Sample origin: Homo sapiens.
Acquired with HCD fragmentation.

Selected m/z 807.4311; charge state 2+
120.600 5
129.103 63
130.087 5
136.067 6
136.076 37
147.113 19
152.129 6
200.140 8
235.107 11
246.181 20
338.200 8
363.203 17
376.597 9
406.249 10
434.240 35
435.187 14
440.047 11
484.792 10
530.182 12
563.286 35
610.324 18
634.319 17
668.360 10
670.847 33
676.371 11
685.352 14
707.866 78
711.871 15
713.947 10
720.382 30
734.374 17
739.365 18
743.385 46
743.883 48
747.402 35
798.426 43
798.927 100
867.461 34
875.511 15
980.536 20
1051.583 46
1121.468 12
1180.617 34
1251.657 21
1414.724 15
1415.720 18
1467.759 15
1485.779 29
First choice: KAYAEALKENSYVK
Match confidence: 0.99
Other contenders: none
Mods: none
Chemical formula: C73H116N18O23
Matched intensity: 82%
Source protein: Tropomodulin-1 (TMOD1, P28289)
Neutral mass: 1612.848 Da
Peak annotations: y1-H2O+ (129.103), y1-NH3+ (130.087), imm(Y) (136.076), y1+ (147.113), b2+ (200.140), int AY (235.107), y2+ (246.181), b3+ (363.203), a4+ (406.249), b4+ (434.240), int AYAE (435.187), b5+ (563.286), y5+ (610.324), b6+ (634.319), y12++ (707.866), b13++ (734.374), y6+ (739.365), y13++ (743.385), y13++ isotope (743.883), b7+ (747.402), p-H2O++ (798.426), p-NH3++ (798.927), y7+ (867.461), b8+ (875.511), y8+ (980.536), y9+ (1051.583), y10+ (1180.617), y11+ (1251.657), y12+ (1414.724), y12+ isotope (1415.720), b13+ (1467.759), y13+ (1485.779)